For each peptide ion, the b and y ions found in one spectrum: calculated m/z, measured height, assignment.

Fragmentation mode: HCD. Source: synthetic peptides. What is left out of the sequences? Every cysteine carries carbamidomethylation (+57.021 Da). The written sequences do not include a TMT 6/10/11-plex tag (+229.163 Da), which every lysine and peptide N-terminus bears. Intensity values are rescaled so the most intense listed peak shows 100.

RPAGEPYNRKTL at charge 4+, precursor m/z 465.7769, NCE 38
• 132.102 (9) = y1+
• 193.639 (17) = b1++
• 233.150 (6) = y2+
• 277.684 (2) = b3++
• 306.195 (7) = b4++
• 370.716 (95) = b5++
• 374.227 (9) = y7+++
• 386.271 (5) = b1+
• 419.243 (33) = b6++
• 424.233 (4) = b9+++
• 430.779 (4) = y5++
• 500.774 (16) = b7++
• 512.311 (13) = y6++
• 557.796 (13) = b8++
• 560.837 (100) = y7++
• 590.407 (10) = y3+
• 611.383 (3) = b4+
• 625.359 (4) = y8++
• 635.846 (4) = b9++
• 653.869 (18) = y9++
• 689.388 (7) = y10++
• 737.914 (15) = y11++
• 740.425 (5) = b5+

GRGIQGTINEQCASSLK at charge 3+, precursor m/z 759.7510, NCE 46
• 222.150 (8) = b2++
• 250.661 (5) = b3++
• 287.192 (5) = b1+
• 307.203 (3) = b4++
• 371.232 (13) = b5++
• 376.276 (100) = y1+
• 399.743 (14) = b6++
• 443.293 (11) = b2+
• 450.267 (41) = b7++
• 489.360 (41) = y2+
• 500.314 (7) = b3+
• 506.809 (15) = b8++
• 563.830 (48) = b9++
• 576.392 (36) = y3+
• 613.398 (9) = b4+
• 628.351 (21) = b10++
• 663.424 (47) = y4+
• 692.381 (9) = b11++
• 734.461 (23) = y5+
• 741.457 (6) = b5+
• 798.478 (6) = b6+
• 894.492 (12) = y6+
• 899.526 (17) = b7+
• 1012.610 (5) = b8+
• 1022.550 (3) = y7+
• 1126.653 (9) = b9+
• 1255.696 (6) = b10+

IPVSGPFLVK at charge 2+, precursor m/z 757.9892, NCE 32
• 343.254 (94) = b1+
• 376.276 (19) = y1+
• 416.778 (1) = y5++
• 440.307 (2) = b2+
• 475.344 (11) = y2+
• 539.375 (6) = b3+
• 586.866 (19) = y9++
• 588.428 (6) = y3+
• 626.407 (6) = b4+
• 683.429 (4) = b5+
• 735.497 (1) = y4+
• 832.549 (10) = y5+
• 889.571 (11) = y6+
• 927.550 (3) = b7+
• 976.603 (17) = y7+
• 1040.634 (4) = b8+
• 1075.671 (4) = y8+
• 1139.703 (5) = b9+
• 1172.724 (100) = y9+

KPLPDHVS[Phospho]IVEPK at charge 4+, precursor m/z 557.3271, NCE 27
• 237.168 (18) = y2++
• 294.218 (9) = b1++
• 301.689 (1) = y3++
• 376.276 (9) = y1+
• 382.906 (22) = b6+++
• 399.286 (2) = b3++
• 415.929 (20) = b7+++
• 471.595 (21) = b8+++
• 473.328 (100) = y2+
• 505.326 (18) = b5++
• 509.290 (6) = b9+++
• 540.799 (2) = y7++
• 542.312 (42) = b10+++
• 573.855 (35) = b6++
• 585.327 (67) = b11+++
• 587.428 (1) = b1+
• 602.371 (32) = y3+
• 609.328 (1) = y8++
• 617.678 (1) = b12+++
• 623.390 (9) = b7++
• 701.440 (18) = y4+
• 812.965 (1) = b10++
• 814.524 (3) = y5+
• 820.437 (2) = y12++
• 877.486 (3) = b11++
• 981.522 (2) = y6+

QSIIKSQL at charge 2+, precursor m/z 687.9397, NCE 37
• 358.229 (85) = b1+
• 445.261 (60) = b2+
• 514.847 (49) = b5++
• 558.345 (100) = b3+
• 622.392 (48) = b7++
• 671.429 (59) = b4+
• 704.450 (59) = y4+
• 817.534 (45) = y5+
• 930.619 (19) = y6+
• 1017.651 (55) = y7+

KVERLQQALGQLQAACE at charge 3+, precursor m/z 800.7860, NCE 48
• 148.060 (18) = y1+
• 294.218 (13) = b1++
• 308.091 (100) = y2+
• 343.752 (4) = b2++
• 379.128 (3) = y3+
• 408.273 (9) = b3++
• 486.324 (15) = b4++
• 542.866 (11) = b5++
• 587.428 (35) = b1+
• 606.895 (47) = b6++
• 670.924 (70) = b7++
• 686.497 (7) = b2+
• 706.443 (62) = b8++
• 762.985 (39) = b9++
• 791.496 (60) = b10++
• 815.539 (12) = b3+
• 855.525 (51) = b11++
• 912.067 (5) = b12++
• 1212.783 (5) = b6+
• 1340.841 (5) = b7+

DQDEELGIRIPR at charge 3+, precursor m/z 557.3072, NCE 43
• 175.119 (43) = y1+
• 271.182 (3) = y4++
• 272.172 (42) = y2+
• 327.724 (3) = y5++
• 345.197 (35) = b1+
• 356.235 (8) = y6++
• 385.256 (22) = y3+
• 412.777 (55) = y7++
• 473.256 (28) = b2+
• 477.298 (18) = y8++
• 541.357 (3) = y4+
• 541.819 (39) = y9++
• 588.283 (100) = b3+
• 599.333 (3) = y10++
• 643.333 (9) = b9++
• 663.362 (18) = y11++
• 711.462 (4) = y6+
• 717.325 (50) = b4+
• 824.547 (3) = y7+
• 846.368 (39) = b5+
• 959.452 (4) = b6+
• 1016.473 (6) = b7+

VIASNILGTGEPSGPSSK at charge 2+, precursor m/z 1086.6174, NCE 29
• 329.239 (35) = b1+
• 376.276 (16) = y1+
• 442.323 (33) = b2+
• 463.308 (10) = y2+
• 513.360 (26) = b3+
• 550.340 (1) = y3+
• 600.392 (16) = b4+
• 647.393 (19) = y4+
• 704.414 (21) = y5+
• 714.435 (35) = b5+
• 791.446 (5) = y6+
• 827.519 (50) = b6+
• 888.499 (100) = y7+
• 940.603 (41) = b7+
• 997.624 (13) = b8+
• 1017.541 (6) = y8+
• 1074.563 (26) = y9+
• 1098.672 (17) = b9+
• 1155.693 (5) = b10+
• 1175.611 (14) = y10+
• 1232.632 (48) = y11+
• 1284.736 (40) = b11+
• 1345.716 (31) = y12+
• 1381.789 (1) = b12+
• 1458.800 (6) = y13+
• 1468.821 (5) = b13+
• 1525.842 (3) = b14+
• 1572.843 (5) = y14+
• 1659.875 (8) = y15+
• 1730.912 (9) = y16+
• 1843.996 (6) = y17+